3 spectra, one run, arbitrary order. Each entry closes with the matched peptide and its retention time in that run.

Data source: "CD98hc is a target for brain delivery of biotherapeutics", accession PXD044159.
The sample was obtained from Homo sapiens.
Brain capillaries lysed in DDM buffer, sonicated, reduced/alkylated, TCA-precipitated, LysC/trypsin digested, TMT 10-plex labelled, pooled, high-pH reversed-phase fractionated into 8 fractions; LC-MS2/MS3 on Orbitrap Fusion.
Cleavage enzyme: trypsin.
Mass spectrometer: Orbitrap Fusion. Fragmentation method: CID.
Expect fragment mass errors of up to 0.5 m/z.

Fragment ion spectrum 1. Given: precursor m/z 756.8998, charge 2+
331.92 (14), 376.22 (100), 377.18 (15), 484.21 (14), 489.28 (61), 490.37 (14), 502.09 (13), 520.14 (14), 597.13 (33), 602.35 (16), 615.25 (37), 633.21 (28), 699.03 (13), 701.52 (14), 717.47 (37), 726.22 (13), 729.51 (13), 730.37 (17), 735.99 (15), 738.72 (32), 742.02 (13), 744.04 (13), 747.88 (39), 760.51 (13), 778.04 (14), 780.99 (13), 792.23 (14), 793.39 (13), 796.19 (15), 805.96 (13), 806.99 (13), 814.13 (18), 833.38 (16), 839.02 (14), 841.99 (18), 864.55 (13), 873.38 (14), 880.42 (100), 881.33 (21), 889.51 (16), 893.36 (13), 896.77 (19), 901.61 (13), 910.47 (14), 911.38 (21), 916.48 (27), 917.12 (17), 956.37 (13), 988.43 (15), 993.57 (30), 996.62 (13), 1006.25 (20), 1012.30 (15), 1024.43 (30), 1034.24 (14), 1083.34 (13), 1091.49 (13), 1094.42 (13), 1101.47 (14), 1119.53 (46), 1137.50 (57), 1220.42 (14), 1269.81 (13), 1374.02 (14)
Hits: {"SEDSTIYDLLK(tmt)": "99%"}
Peaks accounted for: 331.92 b3, 376.22 y1, 377.18 y1 iso1, 489.28 y2, 490.37 y2 iso1, 502.09 b5-H2O, 520.14 b5, 602.35 y3, 615.25 b6-H2O, 633.21 b6, 717.47 y4, 747.88 p-H2O^2, 796.19 b7, 880.42 y5, 881.33 y5 iso1, 893.36 b8-H2O, 911.38 b8, 993.57 y6, 1024.43 b9, 1119.53 b10-H2O, 1137.50 b10
RT (min): 132.5

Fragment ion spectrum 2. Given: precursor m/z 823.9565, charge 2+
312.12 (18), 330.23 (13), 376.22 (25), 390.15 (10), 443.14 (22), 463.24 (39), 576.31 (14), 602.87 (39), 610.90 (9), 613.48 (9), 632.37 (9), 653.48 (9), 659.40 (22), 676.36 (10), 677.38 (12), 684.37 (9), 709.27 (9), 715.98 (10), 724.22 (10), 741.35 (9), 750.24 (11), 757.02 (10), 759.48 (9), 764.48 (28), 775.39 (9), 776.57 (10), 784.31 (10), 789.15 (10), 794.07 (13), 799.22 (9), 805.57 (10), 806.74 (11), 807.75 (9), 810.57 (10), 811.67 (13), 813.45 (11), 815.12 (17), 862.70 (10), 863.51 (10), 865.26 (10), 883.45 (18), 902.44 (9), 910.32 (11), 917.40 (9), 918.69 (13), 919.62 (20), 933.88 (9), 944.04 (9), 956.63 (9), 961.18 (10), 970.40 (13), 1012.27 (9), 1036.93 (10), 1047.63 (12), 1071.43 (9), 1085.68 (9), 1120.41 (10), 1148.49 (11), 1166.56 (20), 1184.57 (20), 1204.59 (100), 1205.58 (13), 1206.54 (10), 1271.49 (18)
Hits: {"DTLLPDEVSTLSK(tmt)": "99%"}
Peaks accounted for: 312.12 b3-H2O, 330.23 b3, 376.22 y1, 443.14 b4, 463.24 y2, 576.31 y3, 602.87 y9^2, 659.40 y4-H2O or y10^2, 677.38 y4, 715.98 y11^2, 764.48 y5, 784.31 b7, 815.12 p-H2O^2, 863.51 y6, 883.45 b8, 970.40 b9, 1071.43 b10, 1166.56 b11-H2O, 1184.57 b11, 1204.59 y9, 1205.58 y9 iso1, 1271.49 b12
RT (min): 121.0

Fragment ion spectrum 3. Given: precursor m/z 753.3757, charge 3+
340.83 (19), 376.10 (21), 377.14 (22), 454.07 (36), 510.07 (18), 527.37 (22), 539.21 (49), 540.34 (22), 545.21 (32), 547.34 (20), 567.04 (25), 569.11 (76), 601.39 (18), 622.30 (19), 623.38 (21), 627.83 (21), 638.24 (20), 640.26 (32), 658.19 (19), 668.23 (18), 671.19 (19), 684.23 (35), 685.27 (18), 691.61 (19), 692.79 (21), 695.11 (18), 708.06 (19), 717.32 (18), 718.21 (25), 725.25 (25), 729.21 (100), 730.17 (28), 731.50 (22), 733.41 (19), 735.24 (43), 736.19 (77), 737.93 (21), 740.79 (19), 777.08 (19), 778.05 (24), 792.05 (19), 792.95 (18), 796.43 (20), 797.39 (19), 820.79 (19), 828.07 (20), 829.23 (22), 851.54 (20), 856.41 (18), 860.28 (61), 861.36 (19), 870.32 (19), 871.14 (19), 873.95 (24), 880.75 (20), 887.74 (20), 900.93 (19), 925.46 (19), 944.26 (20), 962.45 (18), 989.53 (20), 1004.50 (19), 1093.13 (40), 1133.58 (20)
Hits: {"TSEQVC(cam)SVLESLEQEYK(tmt)": "99%"}
Peaks accounted for: 376.10 y1, 539.21 y2, 540.34 y2 iso1, 545.21 b5, 627.83 y8^2, 668.23 y3, 684.23 y9^2, 792.05 b7, 796.43 y4, 860.28 b15^2, 925.46 y5, 1004.50 b9, 1133.58 b10
RT (min): 155.8